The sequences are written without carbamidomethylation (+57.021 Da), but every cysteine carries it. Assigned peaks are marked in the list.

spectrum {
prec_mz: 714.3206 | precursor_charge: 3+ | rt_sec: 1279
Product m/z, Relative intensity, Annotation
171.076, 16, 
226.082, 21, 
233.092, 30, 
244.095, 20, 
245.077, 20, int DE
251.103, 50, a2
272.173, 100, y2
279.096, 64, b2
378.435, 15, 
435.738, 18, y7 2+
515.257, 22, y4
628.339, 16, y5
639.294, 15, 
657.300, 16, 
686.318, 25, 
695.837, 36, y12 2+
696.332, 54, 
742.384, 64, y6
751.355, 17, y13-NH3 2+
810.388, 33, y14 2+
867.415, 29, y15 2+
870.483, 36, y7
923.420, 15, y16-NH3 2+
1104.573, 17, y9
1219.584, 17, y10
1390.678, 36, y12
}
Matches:
1) YDENTQGNDSFKNINEPR, 99%
Elemental formula: C89H133N27O35
Error: -2.7 ppm
Intensity explained: 74%
Bond coverage: 11 of 17
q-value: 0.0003
Observed mass: 2139.940 Da
Order not fixed by the main ion series: Y1-D2, T5-Q6, G7-N8, S10-F11, N15-E16, P17-R18

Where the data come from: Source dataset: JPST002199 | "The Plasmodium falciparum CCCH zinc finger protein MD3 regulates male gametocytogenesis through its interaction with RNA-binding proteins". Recorded for this sample: organism: Plasmodium falciparum. Proteolysis was carried out with trypsin. Acquired with HCD fragmentation.